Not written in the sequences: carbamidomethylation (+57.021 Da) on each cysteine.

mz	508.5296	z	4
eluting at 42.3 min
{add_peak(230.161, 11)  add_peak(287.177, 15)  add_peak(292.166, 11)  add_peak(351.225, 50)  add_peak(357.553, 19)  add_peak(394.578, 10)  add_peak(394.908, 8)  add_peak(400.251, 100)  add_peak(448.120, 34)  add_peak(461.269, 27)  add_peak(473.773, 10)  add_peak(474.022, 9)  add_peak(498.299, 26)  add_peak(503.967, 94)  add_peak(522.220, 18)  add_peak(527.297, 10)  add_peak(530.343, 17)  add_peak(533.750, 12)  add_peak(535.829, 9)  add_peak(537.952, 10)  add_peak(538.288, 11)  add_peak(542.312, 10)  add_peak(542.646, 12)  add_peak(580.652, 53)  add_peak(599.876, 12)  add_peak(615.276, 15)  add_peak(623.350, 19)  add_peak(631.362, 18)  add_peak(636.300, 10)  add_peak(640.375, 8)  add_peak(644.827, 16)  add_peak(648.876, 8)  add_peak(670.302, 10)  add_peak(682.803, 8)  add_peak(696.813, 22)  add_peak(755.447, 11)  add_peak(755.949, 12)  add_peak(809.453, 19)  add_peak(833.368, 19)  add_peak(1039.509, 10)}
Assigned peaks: y3++ +RRK (230.16), y5++ +IE (351.23), y9++ (599.88), y9+++ (400.25), y12++ +PVD (755.45), y12+++ (503.97), y13+++ +D (542.31), y14+++ +D (580.65), y15+++ +K (623.35), b2 +YK (292.17), b4 +DD (522.22), b7 +PVD (833.37), y10-NH3++ (648.88), y13+++ isotope (542.65), y12++ isotope (755.95)
Match: YKDDPVDLRLDIERRK, 90%
PTMs: none
Calculated monoisotopic mass: 2030.0909 Da
Precursor error: -0.8 ppm
Backbone bonds with an ion: 7 of 15
Organism: Homo sapiens

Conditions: Sampled organism(s): Homo sapiens. The sample: strain: U2OS; treatment: untreated; time: 0 h; extract: His10-SUMO-2 conjugate purification (denaturing). Digestion enzyme: trypsin. Which fragmentation method? HCD.